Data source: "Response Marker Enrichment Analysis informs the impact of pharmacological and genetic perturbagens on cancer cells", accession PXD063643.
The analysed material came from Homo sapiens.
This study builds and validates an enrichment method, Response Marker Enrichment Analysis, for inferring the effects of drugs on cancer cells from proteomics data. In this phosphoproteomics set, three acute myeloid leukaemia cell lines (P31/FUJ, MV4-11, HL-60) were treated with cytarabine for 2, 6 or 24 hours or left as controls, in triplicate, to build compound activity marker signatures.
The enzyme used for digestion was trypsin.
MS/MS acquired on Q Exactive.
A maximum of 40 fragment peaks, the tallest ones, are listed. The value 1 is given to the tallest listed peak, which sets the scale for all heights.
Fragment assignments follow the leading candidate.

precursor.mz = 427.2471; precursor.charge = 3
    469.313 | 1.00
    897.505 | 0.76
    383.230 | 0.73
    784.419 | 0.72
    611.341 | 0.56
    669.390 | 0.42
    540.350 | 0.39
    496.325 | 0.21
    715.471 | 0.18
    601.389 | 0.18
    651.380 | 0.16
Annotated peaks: {"y4": 469.313, "y5 +A": 540.350, "y6 +E": 669.390, "y7 +D": 784.419, "y8 +L": 897.505, "b4": 383.230, "b6 +LD": 611.341, "y6-H2O": 651.380}
Candidate: PTAILDEAPKPK
Estimated confidence: 90%
Mods: none | Mass error: +0.9 ppm | Bonds covered: 5 of 11 | From protein: Splicing factor YJU2 (YJU2, Q9BW85) | Observed mass: 1278.719 Da | Termini: one end was not made by the enzyme | Stretches of unproven order: P1-I4, P9-K12